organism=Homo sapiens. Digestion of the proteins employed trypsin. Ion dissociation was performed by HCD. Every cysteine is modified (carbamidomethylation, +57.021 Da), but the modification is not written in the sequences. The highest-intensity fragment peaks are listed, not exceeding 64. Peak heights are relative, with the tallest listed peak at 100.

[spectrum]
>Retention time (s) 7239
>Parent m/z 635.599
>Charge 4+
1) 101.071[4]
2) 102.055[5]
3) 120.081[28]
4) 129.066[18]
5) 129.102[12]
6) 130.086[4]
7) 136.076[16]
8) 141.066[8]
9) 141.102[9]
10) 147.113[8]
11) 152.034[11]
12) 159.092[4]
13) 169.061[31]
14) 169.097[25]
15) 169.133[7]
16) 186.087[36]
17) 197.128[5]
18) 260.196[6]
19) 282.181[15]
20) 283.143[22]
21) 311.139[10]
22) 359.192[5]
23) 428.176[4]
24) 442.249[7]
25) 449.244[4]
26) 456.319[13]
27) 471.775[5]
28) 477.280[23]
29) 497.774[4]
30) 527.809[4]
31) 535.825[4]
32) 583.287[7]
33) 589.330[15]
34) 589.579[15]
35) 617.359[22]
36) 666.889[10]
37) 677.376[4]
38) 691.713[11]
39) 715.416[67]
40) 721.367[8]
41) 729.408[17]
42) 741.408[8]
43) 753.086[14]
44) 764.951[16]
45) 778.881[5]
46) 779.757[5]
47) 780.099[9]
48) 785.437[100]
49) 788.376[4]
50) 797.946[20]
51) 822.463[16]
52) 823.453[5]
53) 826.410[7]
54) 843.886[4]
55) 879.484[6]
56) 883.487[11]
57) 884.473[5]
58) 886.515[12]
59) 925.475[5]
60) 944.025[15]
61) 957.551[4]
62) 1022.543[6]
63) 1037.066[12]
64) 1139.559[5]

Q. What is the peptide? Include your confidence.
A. GQPALWDKDVPVYKPRTLATQR (0.99)

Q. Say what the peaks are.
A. Q immonium (101.071), Y immonium (136.076), int. PA-CO (141.102), W immonium (159.092), b2-NH3 (169.061), int. PA (169.097), int. VP-CO (169.133), b2 (186.087), int. VP (197.128), int. PAL (282.181), b3 (283.143), y8 2+ (471.775), y12 3+ (477.280), y9 2+ (535.825), int. PALWD (583.287), y20 4+ (589.330), y20 4+ isotope (589.579), y10 2+ (617.359), y11 2+ (666.889), y17 3+ (691.713), y12 2+ (715.416), y18 3+ (729.408), y19 3+ (753.086), y13 2+ (764.951), y20 3+ (785.437), y14 2+ (822.463), y15 2+ (886.515), y16 2+ (944.025), y17 2+ (1037.066)